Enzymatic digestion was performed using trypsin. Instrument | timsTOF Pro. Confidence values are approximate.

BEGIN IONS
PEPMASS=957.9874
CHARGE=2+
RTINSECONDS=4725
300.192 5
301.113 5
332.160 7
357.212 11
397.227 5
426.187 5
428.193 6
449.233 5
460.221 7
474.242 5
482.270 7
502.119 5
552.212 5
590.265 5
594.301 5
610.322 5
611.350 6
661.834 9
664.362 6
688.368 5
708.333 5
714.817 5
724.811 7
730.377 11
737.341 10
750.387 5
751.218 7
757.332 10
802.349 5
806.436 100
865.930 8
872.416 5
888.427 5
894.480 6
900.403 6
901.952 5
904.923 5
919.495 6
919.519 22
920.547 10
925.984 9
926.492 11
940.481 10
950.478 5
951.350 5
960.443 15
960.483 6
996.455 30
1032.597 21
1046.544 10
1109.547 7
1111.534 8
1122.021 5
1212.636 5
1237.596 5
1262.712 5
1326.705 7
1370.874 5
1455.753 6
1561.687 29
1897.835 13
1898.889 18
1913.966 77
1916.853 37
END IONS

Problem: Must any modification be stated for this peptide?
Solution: Yes, this peptide has oxidation on M3 and oxidation on M7.

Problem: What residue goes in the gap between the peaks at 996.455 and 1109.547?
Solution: gap=113.092; residue=leucine or isoleucine (L/I); residue mass=113.084

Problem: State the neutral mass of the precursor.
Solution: Taking the proton mass 1.00728 off the m/z and then multiplying by 2 gives 1913.960 Da.

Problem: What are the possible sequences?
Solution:
  LAM(ox)QEFM(ox)ILPVGASTFK: 99%

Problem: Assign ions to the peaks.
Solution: 332.160 b3, 460.221 b4, 482.270 y4, 552.212 internal-M(ox)QEF, 610.322 y6, 806.436 y8, 865.930 y15^2, 919.519 y9, 925.984 precursor-64^2, 926.492 precursor-64^2 iso1, 996.455 b8, 1032.597 y10, 1109.547 b9, 1262.712 y12-64, 1326.705 y12, 1455.753 y13

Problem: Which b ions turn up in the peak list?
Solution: b3, b4, b8 and b9.

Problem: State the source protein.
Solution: phosphopyruvate hydratase (LOC110491163, A0A8C7UBX4, Oncorhynchus mykiss), residues 255 to 271; number of other genes with the same peptide: 17.